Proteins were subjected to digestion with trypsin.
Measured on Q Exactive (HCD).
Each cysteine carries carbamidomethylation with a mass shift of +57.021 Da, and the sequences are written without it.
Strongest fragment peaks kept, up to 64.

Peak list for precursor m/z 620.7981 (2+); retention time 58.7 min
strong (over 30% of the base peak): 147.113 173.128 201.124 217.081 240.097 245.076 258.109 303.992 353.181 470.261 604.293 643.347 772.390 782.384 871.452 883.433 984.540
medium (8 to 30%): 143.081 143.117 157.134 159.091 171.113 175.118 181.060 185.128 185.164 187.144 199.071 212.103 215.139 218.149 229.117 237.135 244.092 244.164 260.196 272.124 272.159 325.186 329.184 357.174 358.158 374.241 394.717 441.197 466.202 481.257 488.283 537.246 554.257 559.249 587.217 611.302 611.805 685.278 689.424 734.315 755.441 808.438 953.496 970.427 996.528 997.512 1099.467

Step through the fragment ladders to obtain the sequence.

Precursor neutral mass is 1239.582 Da (m/z 620.7981, charge state 2+).

Take water plus a proton (19.018) as the start and read the y series from the C-terminus:
y1 147.113: +128.095 = K
y2 260.196: +113.083 = L/I
y3 374.241: +114.045 = N
y4 488.283: +114.042 = N
y6 782.384: +294.101 = a gap that may be F + M(+15.99), or M + Y (this step gives no order)
y7 883.433: +101.049 = T
Between the last y ion and the whole peptide (MH+): 357.16 = an unresolved gap

For the b series, read from the N-terminus and start from a proton (1.007):
b2 245.076: +244.069 = a gap that may be D + E, or M(+15.99) + P (this step gives no order)
b3 358.158: +113.082 = L/I

Result: {244.069}LT{294.101}NNLK, incomplete where a mass is shown. L = Leu or Ile.

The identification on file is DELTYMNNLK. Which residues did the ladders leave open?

244.069: DE, 244.070 by calculation
294.101: YM, 294.104 by calculation
Peptide mass: 1239.581 Da (calculated).

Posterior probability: 99%
Peak identities:
147.113  y1+
260.196  y2+
374.241  y3+
488.283  y4+
782.384  y6+
883.433  y7+
245.076  b2+
358.158  b3+
441.197  b4-H2O+
217.081  a2+
Another precursor seems to contribute: EQIVEGYYLK/2 at m/z 621.32, with b2+ 258.109, b4+ 470.261, y5+ 643.347, y6+ 772.390, y7+ 871.452, y8+ 984.540